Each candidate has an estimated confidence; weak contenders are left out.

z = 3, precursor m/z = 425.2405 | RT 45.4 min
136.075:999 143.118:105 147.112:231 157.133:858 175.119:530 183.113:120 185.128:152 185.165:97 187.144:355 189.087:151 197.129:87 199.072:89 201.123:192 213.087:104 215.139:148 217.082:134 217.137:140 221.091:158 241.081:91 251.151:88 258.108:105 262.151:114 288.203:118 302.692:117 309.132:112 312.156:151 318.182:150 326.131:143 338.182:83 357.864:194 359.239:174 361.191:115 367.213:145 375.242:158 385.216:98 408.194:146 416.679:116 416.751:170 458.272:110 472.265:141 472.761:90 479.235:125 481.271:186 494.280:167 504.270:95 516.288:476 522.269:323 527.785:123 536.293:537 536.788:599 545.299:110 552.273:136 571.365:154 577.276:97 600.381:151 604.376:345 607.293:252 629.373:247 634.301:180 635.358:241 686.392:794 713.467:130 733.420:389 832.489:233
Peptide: ALQEVESTLKR - 99%
Modified residues: none
Molecular formula: C54H96N16O19
Calculated mass: 1272.7038 Da
Precursor error: -3.2 ppm
Explained intensity: 34%
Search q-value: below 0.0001
Observed mass: 1272.700 Da
Order not fixed by the main ion series: A1-L2, S7-K10
Labelled peaks: a2 = 157.133 | y9-NH3(2+) = 536.788 | y9-H2O(2+) = 536.293 | y1 = 175.119 | y6 = 733.420 | y5 = 604.376 | y7 = 832.489 | y8(2+) = 481.271 | y7(2+) = 416.751 | b2 = 185.128 | y6(2+) = 367.213 | y8-H2O(2+) = 472.265 | y5(2+) = 302.692 | y9(2+) = 545.299 | y8-NH3(2+) = 472.761

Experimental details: Sampled organism(s): Cricetulus griseus. Conditions of this sample: strain: CHO-K1 (monoclonal antibody producing); material: cells; medium: SFM-II; treatment: temperature shift to 31 °C. Peptides were produced with trypsin as the protease. For these measurements the instrument was Orbitrap Eclipse and fragmentation was done by HCD.